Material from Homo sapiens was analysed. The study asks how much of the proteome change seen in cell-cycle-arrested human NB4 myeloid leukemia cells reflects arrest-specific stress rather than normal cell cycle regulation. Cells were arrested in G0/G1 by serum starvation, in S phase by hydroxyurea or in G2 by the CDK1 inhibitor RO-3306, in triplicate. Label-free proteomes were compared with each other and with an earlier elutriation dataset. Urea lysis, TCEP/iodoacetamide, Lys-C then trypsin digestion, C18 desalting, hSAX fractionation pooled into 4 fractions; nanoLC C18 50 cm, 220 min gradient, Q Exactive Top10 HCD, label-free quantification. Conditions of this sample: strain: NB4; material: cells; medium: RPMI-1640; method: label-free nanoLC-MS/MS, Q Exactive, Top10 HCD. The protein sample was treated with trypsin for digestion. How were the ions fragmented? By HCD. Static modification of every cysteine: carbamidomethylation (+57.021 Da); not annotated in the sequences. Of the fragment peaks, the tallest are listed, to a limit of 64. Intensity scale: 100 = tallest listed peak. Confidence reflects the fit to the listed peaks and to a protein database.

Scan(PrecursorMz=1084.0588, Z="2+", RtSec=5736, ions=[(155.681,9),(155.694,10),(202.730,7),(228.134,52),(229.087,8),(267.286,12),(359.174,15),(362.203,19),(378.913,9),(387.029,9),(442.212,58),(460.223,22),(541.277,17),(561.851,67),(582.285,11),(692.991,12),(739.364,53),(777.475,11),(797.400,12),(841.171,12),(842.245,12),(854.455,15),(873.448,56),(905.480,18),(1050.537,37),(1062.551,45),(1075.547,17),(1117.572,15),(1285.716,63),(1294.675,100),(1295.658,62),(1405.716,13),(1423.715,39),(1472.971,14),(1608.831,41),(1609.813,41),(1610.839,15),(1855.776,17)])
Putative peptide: [+43.0058]-ALMTVGKEPFPTIYVDSQK [secure, 99%]
Molecular formula: C98H155N23O30S
Theoretical neutral mass: 2166.1031 Da
Mass error: -0.0 ppm
Cleavages seen: 9 of 18
Protein's organism: Homo sapiens
Precursor neutral mass: 2166.103 Da
Peak annotations: 228.134 -> b2 | 359.174 -> b3 | 362.203 -> y3 | 442.212 -> b4-H2O | 460.223 -> b4 | 541.277 -> b5-H2O | 739.364 -> y6 | 854.455 -> y15^2 | 873.448 -> b8 | 1050.537 -> y9 | 1075.547 -> precursor-NH3^2 | 1117.572 -> b10 | 1294.675 -> y11 | 1405.716 -> y12-H2O | 1423.715 -> y12 | 1608.831 -> y14